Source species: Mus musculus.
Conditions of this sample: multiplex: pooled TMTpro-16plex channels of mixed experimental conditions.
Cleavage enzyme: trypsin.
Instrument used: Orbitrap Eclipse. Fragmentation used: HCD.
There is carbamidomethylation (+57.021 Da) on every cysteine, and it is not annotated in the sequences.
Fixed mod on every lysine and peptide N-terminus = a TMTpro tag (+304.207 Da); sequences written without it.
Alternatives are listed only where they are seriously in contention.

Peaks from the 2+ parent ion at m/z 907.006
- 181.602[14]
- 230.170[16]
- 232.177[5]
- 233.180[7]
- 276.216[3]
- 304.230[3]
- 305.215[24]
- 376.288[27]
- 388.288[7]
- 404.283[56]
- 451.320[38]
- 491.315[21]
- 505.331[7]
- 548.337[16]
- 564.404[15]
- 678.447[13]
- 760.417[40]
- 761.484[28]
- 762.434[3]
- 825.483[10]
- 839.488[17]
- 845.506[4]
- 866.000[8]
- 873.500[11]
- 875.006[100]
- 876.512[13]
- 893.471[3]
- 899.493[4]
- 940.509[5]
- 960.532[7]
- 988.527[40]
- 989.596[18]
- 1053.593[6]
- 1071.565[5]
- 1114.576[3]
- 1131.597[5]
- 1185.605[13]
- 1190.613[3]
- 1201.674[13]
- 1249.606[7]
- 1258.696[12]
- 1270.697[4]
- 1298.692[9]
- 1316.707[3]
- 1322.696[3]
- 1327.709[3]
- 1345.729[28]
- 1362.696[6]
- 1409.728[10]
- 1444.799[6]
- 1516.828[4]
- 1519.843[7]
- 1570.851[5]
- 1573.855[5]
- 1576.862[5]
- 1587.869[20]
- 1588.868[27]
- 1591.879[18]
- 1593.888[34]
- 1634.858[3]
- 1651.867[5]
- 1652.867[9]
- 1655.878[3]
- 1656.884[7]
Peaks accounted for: [(451.320, "y1"), (564.404, "y2"), (678.447, "y3"), (825.483, "y4"), (940.509, "y5"), (1053.593, "y6"), (1322.696, "y9"), (1409.728, "y10"), (404.283, "b1"), (491.315, "b2"), (548.337, "b3"), (760.417, "b5"), (873.500, "b6"), (988.527, "b7"), (1249.606, "b9"), (1362.696, "b10"), (761.484, "y4-CH4SO"), (876.512, "y5-CH4SO"), (989.596, "y6-CH4SO"), (1201.674, "y8-CH4SO"), (1258.696, "y9-CH4SO"), (1345.729, "y10-CH4SO"), (1071.565, "b8-CH4SO"), (1185.605, "b9-CH4SO"), (1298.692, "b10-CH4SO"), (376.288, "a1"), (845.506, "a6"), (960.532, "a7"), (875.006, "precursor-CH4SO++"), (305.215, "intact tag")]
Top hit: VSGPDLDM(+15.99)NLK (99%)
Modifications: oxidation on M8; Formula: C66[13C]14H135N15[15N]4O25S; Theoretical neutral mass: 1811.9948 Da; Measured neutral mass: 1811.997 Da; Order not shown by the fragments: P4-D5